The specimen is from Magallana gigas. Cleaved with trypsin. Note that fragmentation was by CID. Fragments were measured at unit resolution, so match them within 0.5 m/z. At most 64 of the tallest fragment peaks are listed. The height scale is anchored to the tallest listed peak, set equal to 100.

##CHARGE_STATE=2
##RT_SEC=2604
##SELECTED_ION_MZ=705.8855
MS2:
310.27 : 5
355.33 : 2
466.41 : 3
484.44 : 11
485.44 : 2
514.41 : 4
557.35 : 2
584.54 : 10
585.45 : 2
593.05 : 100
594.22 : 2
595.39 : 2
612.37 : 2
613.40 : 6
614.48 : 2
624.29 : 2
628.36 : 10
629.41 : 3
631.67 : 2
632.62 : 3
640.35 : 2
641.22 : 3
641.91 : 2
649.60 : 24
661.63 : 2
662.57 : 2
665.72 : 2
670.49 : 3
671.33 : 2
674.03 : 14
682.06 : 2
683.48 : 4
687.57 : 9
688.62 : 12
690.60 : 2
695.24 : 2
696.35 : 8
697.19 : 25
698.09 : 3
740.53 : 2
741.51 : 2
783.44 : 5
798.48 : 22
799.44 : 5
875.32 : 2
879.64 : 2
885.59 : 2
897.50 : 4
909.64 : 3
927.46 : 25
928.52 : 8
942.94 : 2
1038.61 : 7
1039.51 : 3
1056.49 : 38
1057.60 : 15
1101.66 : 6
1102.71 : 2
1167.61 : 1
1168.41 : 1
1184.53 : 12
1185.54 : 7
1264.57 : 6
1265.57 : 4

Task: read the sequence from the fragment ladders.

The precursor appears at m/z 705.8855 with charge 2+; its neutral mass is 1409.756 Da.

Take water plus a proton (19.018) as the start and read the y series from the C-terminus:
y2 310.27: +291.25 = a gap that may be K/Q + Y (this step gives no order)
y4 514.41: +204.14 = a gap that may be C + T, or F + G, or G + M(+15.99) (this step gives no order)
y5 628.36: +113.95 = N
y6 741.51: +113.15 = L/I
y7 798.48: +56.97 = G
y8 927.46: +128.98 = E
y9 1056.49: +129.03 = E
y10 1184.53: +128.04 = K/Q
Last y ion to MH+: 226.23 = a gap that may be E + P, or L/I + L/I (this step gives no order)

b ions: N-terminus first, starting mass one proton (1.007):
b ion 355.33: +354.32 = a gap (residues unknown)
b ion 484.44: +129.11 = E
b ion 613.40: +128.96 = E
b ion 670.49: +57.09 = G
b ion 783.44: +112.95 = L/I
b ion 897.50: +114.06 = N
b ion 1101.66: +204.16 = a gap that may be C + T, or F + G, or G + M(+15.99) (this step gives no order)
b ion 1264.57: +162.91 = Y
Delta (MH+ - H2O - last b): 128.18 = K/Q

Partial sequence: {226.23}(K/Q)EEGLN{204.16}Y(K/Q). L = Leu or Ile.

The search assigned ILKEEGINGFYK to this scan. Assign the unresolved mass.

Gap 226.23 -> IL (226.168)
Gap 204.16 -> GF (204.090)
Calculated mass 1409.755 Da; observed 1409.756 Da.

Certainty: 99%
Fragment matches: y2 +YK (310.27), y4 +GF (514.41), y5 +N (628.36), y6 +I (741.51), y7 +G (798.48), y8 +E (927.46), y9 +E (1056.49), y10 +K (1184.53), y10^2 (593.05), y11^2 +L (649.60), b3 +ILK (355.33), b4 +E (484.44), b5 +E (613.40), b6 +G (670.49), b7 +I (783.44), b8 +N (897.50), b10 +GF (1101.66), b11 +Y (1264.57), y8-H2O (909.64), y9-H2O (1038.61), b4-H2O (466.41), p-H2O^2 (697.19), b4 13C (485.44), b5 13C (614.48), y5 13C (629.41), b6 13C (671.33), y7 13C (799.44), y8 13C (928.52), y9 13C (1057.60), b10 13C (1102.71), y10 13C (1185.54), b11 13C (1265.57)